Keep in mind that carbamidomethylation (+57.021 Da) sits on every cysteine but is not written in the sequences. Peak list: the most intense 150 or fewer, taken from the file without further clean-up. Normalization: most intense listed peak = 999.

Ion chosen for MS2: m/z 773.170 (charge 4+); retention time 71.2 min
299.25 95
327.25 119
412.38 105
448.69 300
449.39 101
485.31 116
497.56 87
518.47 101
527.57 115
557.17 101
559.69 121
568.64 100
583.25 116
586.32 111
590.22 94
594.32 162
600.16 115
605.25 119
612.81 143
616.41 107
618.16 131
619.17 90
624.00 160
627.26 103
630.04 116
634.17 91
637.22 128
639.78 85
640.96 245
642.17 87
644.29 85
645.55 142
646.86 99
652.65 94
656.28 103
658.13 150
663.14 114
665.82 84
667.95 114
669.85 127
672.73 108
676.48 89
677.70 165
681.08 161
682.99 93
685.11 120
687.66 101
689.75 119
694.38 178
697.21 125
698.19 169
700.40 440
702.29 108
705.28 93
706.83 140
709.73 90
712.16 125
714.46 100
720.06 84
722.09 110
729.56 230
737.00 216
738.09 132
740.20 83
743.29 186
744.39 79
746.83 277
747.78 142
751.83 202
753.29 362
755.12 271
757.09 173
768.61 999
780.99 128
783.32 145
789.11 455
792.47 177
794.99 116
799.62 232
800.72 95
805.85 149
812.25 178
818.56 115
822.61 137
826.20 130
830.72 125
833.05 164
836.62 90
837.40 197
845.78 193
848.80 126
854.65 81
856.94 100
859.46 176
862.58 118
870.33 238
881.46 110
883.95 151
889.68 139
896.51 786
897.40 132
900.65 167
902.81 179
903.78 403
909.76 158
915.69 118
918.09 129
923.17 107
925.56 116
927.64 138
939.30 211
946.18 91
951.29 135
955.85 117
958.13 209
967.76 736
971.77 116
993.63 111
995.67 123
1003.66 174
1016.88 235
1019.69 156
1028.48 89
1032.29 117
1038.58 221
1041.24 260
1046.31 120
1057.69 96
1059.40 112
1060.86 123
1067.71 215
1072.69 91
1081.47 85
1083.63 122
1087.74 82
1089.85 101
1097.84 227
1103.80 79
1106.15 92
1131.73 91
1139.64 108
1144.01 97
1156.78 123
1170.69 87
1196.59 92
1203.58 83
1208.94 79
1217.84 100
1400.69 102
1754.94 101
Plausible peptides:
  GVGIISEGNETVEDIALRLNIPVSQVNPR - 99%
Modifications: none
Intensity explained: 24%
Protein match: Sodium/potassium-transporting ATPase subunit alpha (ATP1A1, A0ABM5FQV5)
Observed mass: 3088.651 Da
Residues the ladder does not order: G1-I4, I5-E7, G8-E10, T11-V12, E13-D14, L17-R18, L19-N20, P22-V23, S24-Q25, V26-R29
Fragment matches:
485.31 → y4
700.40 → y6
896.51 → y8
753.29 → y13(2+)
789.11 → y14(2+)
845.78 → y15(2+)
967.76 → y17(2+)
1067.71 → y19(2+)
1217.84 → y22(2+)
327.25 → b4
656.28 → b7
1400.69 → b14
927.64 → b18(2+)
1041.24 → b20(2+)
1097.84 → b21(2+)
1208.94 → y22-H2O(2+)
768.61 → p-H2O(4+)
897.40 → y8 13C

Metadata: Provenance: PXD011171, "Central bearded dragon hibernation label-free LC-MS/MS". Material from Pogona vitticeps was analysed. Peptides were produced with trypsin as the protease. Instrument: Orbitrap Fusion Lumos. Expect fragment mass errors of up to 0.5 m/z.